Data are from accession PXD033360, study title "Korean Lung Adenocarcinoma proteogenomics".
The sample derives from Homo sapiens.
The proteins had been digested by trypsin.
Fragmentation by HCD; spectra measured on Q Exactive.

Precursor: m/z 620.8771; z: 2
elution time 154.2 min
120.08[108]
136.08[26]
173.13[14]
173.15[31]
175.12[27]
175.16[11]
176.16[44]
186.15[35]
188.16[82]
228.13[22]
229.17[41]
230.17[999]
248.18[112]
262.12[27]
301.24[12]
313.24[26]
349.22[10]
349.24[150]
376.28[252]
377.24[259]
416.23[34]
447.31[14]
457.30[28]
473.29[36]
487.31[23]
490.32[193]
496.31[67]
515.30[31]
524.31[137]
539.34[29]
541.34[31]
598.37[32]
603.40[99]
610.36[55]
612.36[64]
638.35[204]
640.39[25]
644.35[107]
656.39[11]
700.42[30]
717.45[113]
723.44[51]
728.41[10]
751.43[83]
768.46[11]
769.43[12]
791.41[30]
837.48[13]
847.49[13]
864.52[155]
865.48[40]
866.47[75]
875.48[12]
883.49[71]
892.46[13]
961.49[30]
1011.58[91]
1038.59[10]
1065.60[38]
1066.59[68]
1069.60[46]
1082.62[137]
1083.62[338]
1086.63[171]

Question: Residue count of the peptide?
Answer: Residue count: 7.

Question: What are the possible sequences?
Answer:
1. (tmt)-FFGGRAK(tmt) - probable, 90%

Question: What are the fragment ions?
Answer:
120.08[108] imm F
136.08[26] unknown
173.13[14] unknown
173.15[31] unknown
175.12[27] unknown
175.16[11] unknown
176.16[44] unknown
186.15[35] unknown
188.16[82] unknown
228.13[22] unknown
229.17[41] unknown
230.17[999] tag ion
248.18[112] unknown
262.12[27] internal FGG
301.24[12] unknown
313.24[26] unknown
349.22[10] unknown
349.24[150] a1
376.28[252] y1
377.24[259] b1
416.23[34] unknown
447.31[14] y2
457.30[28] unknown
473.29[36] unknown
487.31[23] unknown
490.32[193] unknown
496.31[67] a2
515.30[31] unknown
524.31[137] b2
539.34[29] unknown
541.34[31] unknown
598.37[32] unknown
603.40[99] unknown
610.36[55] a4
612.36[64] prec-NH3 2+
638.35[204] b4
640.39[25] unknown
644.35[107] unknown
656.39[11] unknown
700.42[30] unknown
717.45[113] unknown
723.44[51] unknown
728.41[10] unknown
751.43[83] unknown
768.46[11] unknown
769.43[12] unknown
791.41[30] unknown
837.48[13] unknown
847.49[13] unknown
864.52[155] unknown
865.48[40] unknown
866.47[75] unknown
875.48[12] unknown
883.49[71] unknown
892.46[13] unknown
961.49[30] unknown
1011.58[91] unknown
1038.59[10] unknown
1065.60[38] unknown
1066.59[68] unknown
1069.60[46] unknown
1082.62[137] unknown
1083.62[338] unknown
1086.63[171] unknown

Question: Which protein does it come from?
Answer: Potassium channel subfamily K member 5 (KCNK5, O95279), residues 136 to 142.

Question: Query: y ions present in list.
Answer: y1 and y2.